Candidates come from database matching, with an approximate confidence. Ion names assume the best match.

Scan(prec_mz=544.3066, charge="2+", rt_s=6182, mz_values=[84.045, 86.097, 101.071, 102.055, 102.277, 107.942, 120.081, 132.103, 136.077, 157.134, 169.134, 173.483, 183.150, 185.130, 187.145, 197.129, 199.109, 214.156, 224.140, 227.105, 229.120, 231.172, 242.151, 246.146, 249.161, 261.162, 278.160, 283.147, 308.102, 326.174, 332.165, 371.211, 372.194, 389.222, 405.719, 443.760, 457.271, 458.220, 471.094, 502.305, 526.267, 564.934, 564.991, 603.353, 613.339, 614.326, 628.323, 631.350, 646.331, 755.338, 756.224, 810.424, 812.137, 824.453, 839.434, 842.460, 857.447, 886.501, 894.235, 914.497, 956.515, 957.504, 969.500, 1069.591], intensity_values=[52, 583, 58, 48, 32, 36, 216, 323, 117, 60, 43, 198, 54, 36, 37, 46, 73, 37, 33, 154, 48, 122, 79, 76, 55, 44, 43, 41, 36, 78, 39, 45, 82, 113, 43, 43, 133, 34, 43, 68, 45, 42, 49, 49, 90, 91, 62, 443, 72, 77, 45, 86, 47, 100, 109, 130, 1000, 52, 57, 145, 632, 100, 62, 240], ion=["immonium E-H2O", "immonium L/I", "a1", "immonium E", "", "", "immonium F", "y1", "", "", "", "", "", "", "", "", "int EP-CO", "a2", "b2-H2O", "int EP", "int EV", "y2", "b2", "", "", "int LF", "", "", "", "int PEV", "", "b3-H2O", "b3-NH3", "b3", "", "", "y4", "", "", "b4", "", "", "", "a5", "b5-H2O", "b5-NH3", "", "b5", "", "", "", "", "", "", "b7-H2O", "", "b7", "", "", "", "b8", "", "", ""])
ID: QLFLEPEVL - almost certain, 99%
Backbone bonds with an ion: 6 of 8
Observed mass: 1086.599 Da
Order taken from the database: Q1-L2, P6-E7

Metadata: The origin of the sample is Homo sapiens. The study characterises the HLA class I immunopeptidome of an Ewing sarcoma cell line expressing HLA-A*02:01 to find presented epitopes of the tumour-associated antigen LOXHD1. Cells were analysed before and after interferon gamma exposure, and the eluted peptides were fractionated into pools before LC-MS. The peptides were measured without protease digestion. MS/MS acquired on Orbitrap Fusion.